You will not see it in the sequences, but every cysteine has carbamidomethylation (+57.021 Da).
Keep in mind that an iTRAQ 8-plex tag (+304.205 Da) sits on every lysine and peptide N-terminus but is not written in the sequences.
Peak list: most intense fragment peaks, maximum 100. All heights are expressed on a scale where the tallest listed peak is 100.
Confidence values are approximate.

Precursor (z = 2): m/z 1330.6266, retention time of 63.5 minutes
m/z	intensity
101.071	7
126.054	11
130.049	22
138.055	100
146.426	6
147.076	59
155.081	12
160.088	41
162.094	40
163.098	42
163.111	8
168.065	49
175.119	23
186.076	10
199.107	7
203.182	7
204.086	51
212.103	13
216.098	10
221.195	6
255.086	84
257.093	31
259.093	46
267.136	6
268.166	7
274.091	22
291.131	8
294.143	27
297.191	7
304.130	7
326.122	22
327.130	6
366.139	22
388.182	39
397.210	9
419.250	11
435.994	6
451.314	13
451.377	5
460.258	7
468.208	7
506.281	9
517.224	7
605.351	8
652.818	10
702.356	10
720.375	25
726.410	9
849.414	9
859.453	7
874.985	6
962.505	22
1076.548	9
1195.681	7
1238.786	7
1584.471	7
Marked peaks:
| m/z | ion |
|---|---|
| 147.076 | y(1) +Q |
| 294.143 | y(2) +F |
| 468.208 | y(4) +SS |
| 419.250 | b(1) +N |
| 506.281 | b(2) +S |
| 605.351 | b(3) +V |
| 720.375 | b(4) +D |
| 849.414 | b(5) +E |
| 962.505 | b(6) +L |
| 1076.548 | b(7) +N |
| 130.049 | y(1)-17 |
| 702.356 | b(4)-18 |
| 101.071 | Imm-Q |
First choice: NSVDELNNNVEAVSQTSSSSFQ
Estimated confidence: fairly high, 90%
Formula: C102[13C]7H174N31[15N]O45
Calculated mass: 2659.2516 Da
Explained intensity: 21%
Backbone bonds with an ion: 10 of 21
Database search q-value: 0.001
Organism: Homo sapiens
Observed mass: 2659.239 Da
Cleavage: one end was not made by the enzyme
Residues whose order the peaks leave open: N8-S18

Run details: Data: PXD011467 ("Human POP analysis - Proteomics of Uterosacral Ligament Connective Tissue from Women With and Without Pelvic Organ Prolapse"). Material from Homo sapiens was analysed. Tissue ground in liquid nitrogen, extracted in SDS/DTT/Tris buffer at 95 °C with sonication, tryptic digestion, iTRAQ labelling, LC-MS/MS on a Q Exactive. Experimental condition: material: uterosacral ligament connective tissue. The protease used was trypsin. Instrument of acquisition: Q Exactive.